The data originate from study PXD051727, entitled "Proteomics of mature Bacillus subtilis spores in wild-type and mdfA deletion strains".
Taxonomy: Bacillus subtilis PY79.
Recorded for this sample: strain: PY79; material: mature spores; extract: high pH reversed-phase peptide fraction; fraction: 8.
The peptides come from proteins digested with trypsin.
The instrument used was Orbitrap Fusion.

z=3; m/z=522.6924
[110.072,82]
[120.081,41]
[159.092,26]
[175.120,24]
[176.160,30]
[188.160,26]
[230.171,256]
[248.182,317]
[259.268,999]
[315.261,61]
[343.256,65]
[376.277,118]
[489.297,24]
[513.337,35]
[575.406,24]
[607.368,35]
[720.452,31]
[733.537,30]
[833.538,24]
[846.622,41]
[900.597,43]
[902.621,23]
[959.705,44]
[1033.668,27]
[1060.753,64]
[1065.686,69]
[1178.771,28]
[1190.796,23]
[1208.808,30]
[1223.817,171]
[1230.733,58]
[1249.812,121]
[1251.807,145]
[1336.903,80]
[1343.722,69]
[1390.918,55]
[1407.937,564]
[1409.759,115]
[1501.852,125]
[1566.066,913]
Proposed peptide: (tmt)-IYTLLK(tmt)K(tmt)
Conf.: 0.75
Not ruled out: (tmt)-LYTLLK(tmt)K(tmt), 0.15
Neutral mass: 1565.055 Da
Ions assigned, assuming the first:
y1 376.277
y2 733.537
y3 846.622
y4 959.705
y5 1060.753
y6 1223.817
b1 343.256
b3 607.368
b4 720.452
b5 833.538
b6 1190.796
a1 315.261
p 1566.066
whole tag 230.171